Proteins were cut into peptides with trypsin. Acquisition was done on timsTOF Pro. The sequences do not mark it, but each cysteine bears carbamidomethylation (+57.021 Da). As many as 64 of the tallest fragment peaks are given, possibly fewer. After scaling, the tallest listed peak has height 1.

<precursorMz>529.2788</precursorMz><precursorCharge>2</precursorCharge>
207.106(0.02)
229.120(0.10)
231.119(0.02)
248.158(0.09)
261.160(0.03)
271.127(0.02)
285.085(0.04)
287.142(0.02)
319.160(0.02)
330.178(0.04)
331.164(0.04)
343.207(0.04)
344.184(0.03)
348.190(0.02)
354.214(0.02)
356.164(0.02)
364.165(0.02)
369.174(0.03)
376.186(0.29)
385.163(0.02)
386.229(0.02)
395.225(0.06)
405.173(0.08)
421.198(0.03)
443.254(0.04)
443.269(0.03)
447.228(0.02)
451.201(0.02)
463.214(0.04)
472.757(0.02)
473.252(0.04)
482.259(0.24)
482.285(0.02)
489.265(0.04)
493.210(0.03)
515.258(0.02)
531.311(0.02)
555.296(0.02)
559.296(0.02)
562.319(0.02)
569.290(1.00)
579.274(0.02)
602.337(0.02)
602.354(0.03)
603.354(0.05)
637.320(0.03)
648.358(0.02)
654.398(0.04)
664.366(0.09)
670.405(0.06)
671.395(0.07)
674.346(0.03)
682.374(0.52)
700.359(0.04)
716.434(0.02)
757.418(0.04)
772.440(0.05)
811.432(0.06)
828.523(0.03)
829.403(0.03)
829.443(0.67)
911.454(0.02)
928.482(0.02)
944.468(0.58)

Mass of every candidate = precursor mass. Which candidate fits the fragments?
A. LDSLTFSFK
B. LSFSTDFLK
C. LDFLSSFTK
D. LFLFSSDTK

Answer: C (LDFLSSFTK).

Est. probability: 0.99
Fragment ions: 229.120 b2+, 248.158 y2+, 261.160 int FL, 348.190 a3+, 376.186 b3+, 395.225 y3+, 463.214 int DFLS, 482.259 y4+, 489.265 b4+, 569.290 y5+, 664.366 y6-H2O+, 682.374 y6+, 811.432 y7-H2O+, 829.443 y7+, 911.454 b8+, 944.468 y8+